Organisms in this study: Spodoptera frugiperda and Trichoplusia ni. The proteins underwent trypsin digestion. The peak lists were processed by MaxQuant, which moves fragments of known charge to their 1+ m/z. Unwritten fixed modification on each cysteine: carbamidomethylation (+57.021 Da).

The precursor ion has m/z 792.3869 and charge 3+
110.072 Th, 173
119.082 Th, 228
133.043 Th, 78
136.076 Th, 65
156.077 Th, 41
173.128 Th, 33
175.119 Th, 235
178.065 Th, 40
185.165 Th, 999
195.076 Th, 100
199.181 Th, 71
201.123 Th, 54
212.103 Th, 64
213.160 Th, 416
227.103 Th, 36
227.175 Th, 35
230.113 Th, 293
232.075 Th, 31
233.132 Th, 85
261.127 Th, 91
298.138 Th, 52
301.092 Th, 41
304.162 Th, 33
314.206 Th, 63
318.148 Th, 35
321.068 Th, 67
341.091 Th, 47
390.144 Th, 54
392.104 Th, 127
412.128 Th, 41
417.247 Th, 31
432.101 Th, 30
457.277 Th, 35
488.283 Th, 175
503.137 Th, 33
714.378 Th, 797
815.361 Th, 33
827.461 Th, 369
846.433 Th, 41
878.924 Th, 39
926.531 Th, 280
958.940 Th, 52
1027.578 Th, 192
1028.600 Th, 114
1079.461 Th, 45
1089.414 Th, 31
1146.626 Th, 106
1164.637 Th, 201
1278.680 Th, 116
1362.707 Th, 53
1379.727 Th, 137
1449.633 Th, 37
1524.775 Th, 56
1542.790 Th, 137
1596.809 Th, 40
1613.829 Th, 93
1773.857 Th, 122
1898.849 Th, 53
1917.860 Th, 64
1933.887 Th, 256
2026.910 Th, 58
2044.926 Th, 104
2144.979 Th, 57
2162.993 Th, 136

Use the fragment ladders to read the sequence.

The 3+ precursor at m/z 792.3869 corresponds to a neutral mass of 2374.139 Da.

y series, reading in from the C-terminus, initial value water plus a proton (19.018):
y1 175.119: +156.101 = R
y2 304.162: +129.043 = E
y3 417.247: +113.085 = L/I
y4 488.283: +71.036 = A
y6 714.378: +226.095 = a gap that fits E + P (order open)
y7 827.461: +113.083 = L/I
y8 926.531: +99.070 = V
y9 1027.578: +101.047 = T
y10 1164.637: +137.059 = H
y11 1278.680: +114.043 = N
y12 1379.727: +101.047 = T
y13 1542.790: +163.063 = Y
y14 1613.829: +71.039 = A
y15 1773.857: +160.028 = C(+57.02)
y16 1933.887: +160.030 = C(+57.02)
y18 2162.993: +229.106 = a gap that fits Q + T (order open)
Mass difference, last y ion to MH+: 212.15 = a gap that fits L/I + V (order open)

b ladder as read from the N-terminus, with a proton (1.007) as the base:
b2 213.160: +212.153 = a gap that fits L/I + V (order open)
b3 314.206: +101.046 = T
b ion 1449.633: +1135.427 = unidentified residues

Across the two ladders, b 314.206 to the complement of y 1933.887: 128.06 = Q

So far the sequence reads {212.153}TQCCAYTNHTVL{226.095}ALER, with masses in place of the unread parts. Each L may be isoleucine.

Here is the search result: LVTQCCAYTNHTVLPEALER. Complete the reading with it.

212.153: LV, 212.152 by calculation
226.095: PE, 226.095 by calculation
The peptide's calculated mass is 2374.141 Da.

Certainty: 99%
Peak assignments: 175.119 [y1], 304.162 [y2], 417.247 [y3], 488.283 [y4], 714.378 [y6], 827.461 [y7], 926.531 [y8], 1027.578 [y9], 1164.637 [y10], 1278.680 [y11], 1379.727 [y12], 1542.790 [y13], 1613.829 [y14], 1773.857 [y15], 1933.887 [y16], 2162.993 [y18], 213.160 [b2], 314.206 [b3], 1449.633 [b12], 1146.626 [y10-H2O], 1362.707 [y12-NH3], 1524.775 [y13-H2O], 1596.809 [y14-NH3], 878.924 [y15-NH3²⁺], 958.940 [y16-NH3²⁺], 2044.926 [y17-NH3], 2144.979 [y18-H2O], 815.361 [b7-H2O], 1079.461 [b9-H2O], 185.165 [a2], 173.128 [internal-VT-CO], 201.123 [internal-VT], 212.103 [internal-TQ-H2O], 227.103 [internal-PE], 230.113 [internal-TQ], 232.075 [internal-CA], 298.138 [internal-PEA], 321.068 [internal-CC], 390.144 [internal-TQC], 392.104 [internal-CCA], 110.072 [immonium H], 133.043 [immonium C(cam)], 136.076 [immonium Y]